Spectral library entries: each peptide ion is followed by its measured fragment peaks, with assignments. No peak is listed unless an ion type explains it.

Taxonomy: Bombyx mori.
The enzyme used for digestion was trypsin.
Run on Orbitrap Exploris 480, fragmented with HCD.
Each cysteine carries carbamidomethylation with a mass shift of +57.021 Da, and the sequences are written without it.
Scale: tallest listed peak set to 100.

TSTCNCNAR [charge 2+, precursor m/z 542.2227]
133.044 | 25 (imm C(cam))
161.093 | 70 (a(2))
171.078 | 27 (b(2)-H2O)
175.120 | 28 (y(1))
189.088 | 38 (b(2))
234.092 | 5 (internal TC-CO)
244.077 | 5 (internal TC-H2O)
246.158 | 17 (y(2))
262.087 | 14 (internal TC)
272.125 | 12 (b(3)-H2O)
275.083 | 11 (internal CN)
343.175 | 5 (y(3)-NH3)
360.201 | 20 (y(3))
389.143 | 8 (y(6)-NH3²⁺)
397.658 | 15 (y(6)²⁺)
448.182 | 5 (y(7)²⁺)
503.208 | 6 (y(4)-NH3)
520.234 | 43 (y(4))
617.251 | 16 (y(5)-NH3)
634.277 | 100 (y(5))
777.283 | 11 (y(6)-NH3)
794.309 | 96 (y(6))
878.333 | 5 (y(7)-NH3)
895.357 | 76 (y(7))
982.389 | 16 (y(8))
Confidence: 0.99

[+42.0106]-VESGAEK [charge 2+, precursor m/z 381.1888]
84.045 | 5 (imm E-H2O)
84.081 | 29 (imm K-NH3)
102.056 | 11 (imm E)
114.092 | 100 (a(1))
129.103 | 40 (y(1)-H2O)
130.087 | 17 (y(1)-NH3)
147.114 | 22 (y(1))
201.088 | 4 (internal AE)
216.100 | 8 (internal SGA)
243.136 | 16 (a(2))
258.146 | 12 (y(2)-H2O)
271.131 | 8 (b(2))
276.157 | 10 (y(2))
345.142 | 7 (internal ESGA)
347.196 | 5 (y(3))
397.175 | 3 (b(4)-H2O)
404.216 | 9 (y(4))
491.250 | 32 (y(5))
602.284 | 9 (y(6)-H2O)
620.293 | 18 (y(6))
Confidence: 0.90